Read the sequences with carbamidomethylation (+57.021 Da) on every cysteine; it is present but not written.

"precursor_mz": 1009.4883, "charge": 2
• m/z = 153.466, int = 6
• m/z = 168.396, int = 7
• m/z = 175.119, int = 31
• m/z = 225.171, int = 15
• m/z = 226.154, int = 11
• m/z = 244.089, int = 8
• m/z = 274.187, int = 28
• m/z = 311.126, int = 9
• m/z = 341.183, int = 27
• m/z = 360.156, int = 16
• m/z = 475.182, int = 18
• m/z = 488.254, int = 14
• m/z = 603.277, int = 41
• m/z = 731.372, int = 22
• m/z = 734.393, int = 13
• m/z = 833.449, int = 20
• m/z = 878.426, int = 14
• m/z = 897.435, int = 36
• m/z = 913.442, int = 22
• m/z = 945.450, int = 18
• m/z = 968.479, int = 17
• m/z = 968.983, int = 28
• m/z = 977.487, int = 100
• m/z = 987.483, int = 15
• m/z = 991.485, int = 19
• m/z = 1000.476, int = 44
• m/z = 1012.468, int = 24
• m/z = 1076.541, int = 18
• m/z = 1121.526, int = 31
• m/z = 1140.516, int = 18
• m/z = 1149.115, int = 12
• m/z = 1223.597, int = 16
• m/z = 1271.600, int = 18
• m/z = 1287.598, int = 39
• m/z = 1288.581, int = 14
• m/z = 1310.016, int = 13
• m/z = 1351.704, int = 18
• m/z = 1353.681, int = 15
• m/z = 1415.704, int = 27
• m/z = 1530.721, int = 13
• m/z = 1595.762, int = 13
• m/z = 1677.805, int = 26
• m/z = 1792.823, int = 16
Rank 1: KPDFDKFQDFIM(+15.99)SEVR
Conf.: confident
Calculated monoisotopic mass: 2016.9615 Da; Precursor error: +0.3 ppm; Share of listed intensity explained: 76%; Backbone bonds with an ion: 11 of 15; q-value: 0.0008; Protein match: Pyruvate:ferredoxin oxidoreductase (nifJ, E6MEU9); Protein positions: 1125-1140; Order taken from the database: F10-E14
Identified fragments:
* 175.119 = y1
* 226.154 = b2
* 274.187 = y2
* 341.183 = b3
* 360.156 = PDF internal
* 475.182 = PDFD internal
* 488.254 = b4
* 603.277 = b5
* 731.372 = b6
* 833.449 = y7-CH4SO
* 878.426 = b7
* 897.435 = y7
* 913.442 = b15-H2O++
* 945.450 = y15++
* 977.487 = prec-CH4SO++
* 1000.476 = prec-H2O++
* 1012.468 = y8
* 1076.541 = y9-CH4SO
* 1121.526 = b9
* 1140.516 = y9
* 1223.597 = y10-CH4SO
* 1287.598 = y10
* 1351.704 = y11-CH4SO
* 1415.704 = y11
* 1530.721 = y12
* 1677.805 = y13
* 1792.823 = y14

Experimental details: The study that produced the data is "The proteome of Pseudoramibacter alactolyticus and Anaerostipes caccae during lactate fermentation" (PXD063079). Species listed for the study: Anaerostipes caccae and Pseudoramibacter alactolyticus. Sample details: material: cells; time: mid-exponential phase. The digest was prepared with trypsin. Fragmentation: HCD; instrument: Q Exactive.